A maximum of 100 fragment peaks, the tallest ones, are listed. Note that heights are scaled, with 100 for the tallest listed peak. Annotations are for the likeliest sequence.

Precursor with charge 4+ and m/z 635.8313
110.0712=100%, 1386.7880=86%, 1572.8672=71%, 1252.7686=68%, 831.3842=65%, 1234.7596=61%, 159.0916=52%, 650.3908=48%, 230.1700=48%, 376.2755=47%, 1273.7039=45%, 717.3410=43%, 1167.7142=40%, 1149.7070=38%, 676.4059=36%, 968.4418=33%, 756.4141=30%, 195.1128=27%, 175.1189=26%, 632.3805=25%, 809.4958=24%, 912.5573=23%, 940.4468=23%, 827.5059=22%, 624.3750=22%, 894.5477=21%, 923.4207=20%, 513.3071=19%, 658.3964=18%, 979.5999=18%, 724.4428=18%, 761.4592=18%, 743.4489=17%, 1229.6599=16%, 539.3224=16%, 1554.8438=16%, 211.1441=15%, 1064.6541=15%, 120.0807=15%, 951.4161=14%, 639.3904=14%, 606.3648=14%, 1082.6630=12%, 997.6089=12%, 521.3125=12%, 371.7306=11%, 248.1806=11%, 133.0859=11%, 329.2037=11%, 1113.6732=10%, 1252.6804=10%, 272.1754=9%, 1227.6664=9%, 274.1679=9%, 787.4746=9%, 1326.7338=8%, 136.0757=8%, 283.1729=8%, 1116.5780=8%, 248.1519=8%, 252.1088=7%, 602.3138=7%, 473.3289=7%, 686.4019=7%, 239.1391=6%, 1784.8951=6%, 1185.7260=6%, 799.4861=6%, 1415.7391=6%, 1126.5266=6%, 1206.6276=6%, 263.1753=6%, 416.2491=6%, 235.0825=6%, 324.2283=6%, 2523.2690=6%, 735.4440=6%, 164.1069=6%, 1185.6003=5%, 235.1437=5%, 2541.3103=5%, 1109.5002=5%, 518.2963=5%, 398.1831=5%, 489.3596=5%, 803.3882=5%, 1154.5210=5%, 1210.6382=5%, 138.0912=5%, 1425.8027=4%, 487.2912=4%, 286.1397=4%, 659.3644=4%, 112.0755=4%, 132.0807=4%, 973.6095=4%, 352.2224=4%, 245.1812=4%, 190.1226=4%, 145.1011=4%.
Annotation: 175.1189: y1 +R, 659.3644: y5, 756.4141: y6 +P, 1113.6732: y7 +K(+229.16), 1273.7039: y8 +C(+57.02), 1386.7880: y9 +I, 1572.8672: y10 +W, 416.2491: b1 +(+229.16)-W, 602.3138: b3 +GE, 717.3410: b4 +D, 831.3842: b5 +N, 968.4418: b6 +H, 1154.5210: b7 +W, 1784.8951: b10 +IC(+57.02)K(+229.16), 951.4161: b6-NH3, 803.3882: a5, 940.4468: a6, 1126.5266: a7, 398.1831: int(PWN), 110.0712: immonium H, 159.0916: immonium W, 230.1700: whole tag
Suggested sequence: (+229.16)-WGEDNHWIC(+57.02)K(+229.16)PWNLAR [0.99]
PTMs: a TMT 6/10/11-plex tag on the N-terminus, carbamidomethylation on C9 and a TMT 6/10/11-plex tag on K10 | Chemical formula: C111[13C]8H172N30[15N]2O28S | Calculated monoisotopic mass: 2539.2949 Da | Precursor mass error: +0.5 ppm | Explained intensity: 39% | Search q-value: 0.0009 | From protein: Tubulin--tyrosine ligase-like protein 12 (TTLL12, Q14166) | Location: 410-425 | Species: Homo sapiens | Neutral mass: 2539.296 Da

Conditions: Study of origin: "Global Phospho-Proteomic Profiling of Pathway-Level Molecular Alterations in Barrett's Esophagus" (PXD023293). Taxonomy: Homo sapiens. Recorded for this sample: material: esophageal biopsy; multiplexed: Barrett's esophagus, paired adjacent normal and non-Barrett's control biopsies. Cleaved with trypsin. Data were collected on Q Exactive HF-X. Multiply charged fragments may be listed at their singly charged m/z, since the data were charge-deconvoluted.